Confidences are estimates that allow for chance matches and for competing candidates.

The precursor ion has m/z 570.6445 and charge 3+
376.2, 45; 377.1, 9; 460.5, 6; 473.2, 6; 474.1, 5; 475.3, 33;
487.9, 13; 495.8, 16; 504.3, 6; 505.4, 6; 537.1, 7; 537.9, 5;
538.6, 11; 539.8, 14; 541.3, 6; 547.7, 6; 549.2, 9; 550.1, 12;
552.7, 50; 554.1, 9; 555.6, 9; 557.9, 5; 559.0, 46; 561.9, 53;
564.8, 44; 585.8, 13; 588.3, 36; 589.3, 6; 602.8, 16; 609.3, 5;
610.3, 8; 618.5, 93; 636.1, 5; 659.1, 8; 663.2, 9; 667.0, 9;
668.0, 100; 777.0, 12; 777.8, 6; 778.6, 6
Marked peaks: 376.2 is y1, 561.9 is y8²⁺, 473.2 is b2, 588.3 is b3, 495.8 is b7²⁺, 539.8 is b8²⁺, 668.0 is b10²⁺, 564.8 is parent-H2O³⁺, 377.1 is y1 13C, 589.3 is b3 13C
Hits:
1) [+229.1629]-QDDFALASQQ[+0.9840]K[+229.1629]	20%
2) [+229.1629]-QDDFALASQQK[+229.1629] as its M+1 isotope	15%
3) [+229.1629]-QDDFALASQ[+0.9840]QK[+229.1629]	5%

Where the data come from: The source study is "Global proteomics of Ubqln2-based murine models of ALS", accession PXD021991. Species in the dataset: Homo sapiens and Mus musculus. Urea lysis, reduction/alkylation, methanol-chloroform precipitation, LysC/trypsin digestion, TMT10-plex labelling, basic-pH reversed-phase fractionation (12 fractions), nanoLC C18 with SPS-MS3 on an Orbitrap Fusion. Sample details: material: hippocampus; tmt channels: Ubqln2 knockout and wild type littermates mixed; method: TMT10-plex SPS-MS3, Orbitrap Fusion; fraction: 1. The protease here was trypsin. Acquired with CID fragmentation. Expect fragment mass errors of up to 0.5 m/z.